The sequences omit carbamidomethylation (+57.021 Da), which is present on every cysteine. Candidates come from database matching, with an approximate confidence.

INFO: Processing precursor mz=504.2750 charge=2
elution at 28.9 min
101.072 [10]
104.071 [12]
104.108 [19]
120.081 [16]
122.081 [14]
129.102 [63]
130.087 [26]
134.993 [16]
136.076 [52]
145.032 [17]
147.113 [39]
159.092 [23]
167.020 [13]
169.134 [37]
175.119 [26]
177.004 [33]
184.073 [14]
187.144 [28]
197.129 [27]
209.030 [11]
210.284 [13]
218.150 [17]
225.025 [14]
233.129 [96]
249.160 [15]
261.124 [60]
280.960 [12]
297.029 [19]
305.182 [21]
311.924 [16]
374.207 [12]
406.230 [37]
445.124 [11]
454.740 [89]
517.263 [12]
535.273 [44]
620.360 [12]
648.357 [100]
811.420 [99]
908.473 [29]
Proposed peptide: VPYIETSAK [99%]
Modified residues: none
Molecular formula: C46H74N10O15
Monoisotopic mass: 1006.5335 Da
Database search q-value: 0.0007
Neutral mass: 1006.535 Da
Order not shown by the fragments: none
Marked peaks:
101.072 [10] ?
104.071 [12] ?
104.108 [19] ?
120.081 [16] ?
122.081 [14] ?
129.102 [63] y1-H2O
130.087 [26] y1-NH3
134.993 [16] ?
136.076 [52] Y immonium
145.032 [17] ?
147.113 [39] y1
159.092 [23] ?
167.020 [13] ?
169.134 [37] a2
175.119 [26] ?
177.004 [33] ?
184.073 [14] ?
187.144 [28] ?
197.129 [27] b2
209.030 [11] ?
210.284 [13] ?
218.150 [17] y2
225.025 [14] ?
233.129 [96] PY-CO internal
249.160 [15] ?
261.124 [60] PY internal
280.960 [12] ?
297.029 [19] ?
305.182 [21] y3
311.924 [16] ?
374.207 [12] PYI internal
406.230 [37] y4
445.124 [11] ?
454.740 [89] y8(2+)
517.263 [12] y5-H2O
535.273 [44] y5
620.360 [12] ?
648.357 [100] y6
811.420 [99] y7
908.473 [29] y8

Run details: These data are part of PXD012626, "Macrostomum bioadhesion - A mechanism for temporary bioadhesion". Organism of origin: Macrostomum lignano. Recorded for this sample: strain: DV1. The proteins underwent trypsin digestion. Acquired on Q Exactive with HCD.